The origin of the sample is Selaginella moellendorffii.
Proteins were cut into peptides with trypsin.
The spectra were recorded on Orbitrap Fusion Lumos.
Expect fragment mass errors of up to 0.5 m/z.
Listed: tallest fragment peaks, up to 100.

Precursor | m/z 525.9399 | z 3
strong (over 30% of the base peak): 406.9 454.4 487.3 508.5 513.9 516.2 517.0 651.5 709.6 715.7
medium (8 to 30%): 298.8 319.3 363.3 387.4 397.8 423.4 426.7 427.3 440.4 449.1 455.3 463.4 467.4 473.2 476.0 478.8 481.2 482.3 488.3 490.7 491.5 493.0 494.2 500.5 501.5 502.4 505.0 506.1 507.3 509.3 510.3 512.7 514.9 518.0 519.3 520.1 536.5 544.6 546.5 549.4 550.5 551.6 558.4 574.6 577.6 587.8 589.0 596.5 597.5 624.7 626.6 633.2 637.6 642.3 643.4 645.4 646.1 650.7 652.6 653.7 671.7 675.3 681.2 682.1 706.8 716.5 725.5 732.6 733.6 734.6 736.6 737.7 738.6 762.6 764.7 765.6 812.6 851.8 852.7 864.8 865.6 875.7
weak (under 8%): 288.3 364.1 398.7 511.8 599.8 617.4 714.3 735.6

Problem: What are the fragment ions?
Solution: 423.4 y3, 536.5 y4, 651.5 y5, 764.7 y6, 426.7 y7++, 467.4 b4, 596.5 b5, 725.5 b6, 812.6 b7, 406.9 b7++, 463.4 b8++, 577.6 b10++, 715.7 b12++, 454.4 b8-H2O++, 511.8 b9-H2O++, 597.5 b5 iso1, 652.6 y5 iso1, 765.6 y6 iso1

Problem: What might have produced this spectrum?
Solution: NRPVEESLDLFEK
Reliability: 99%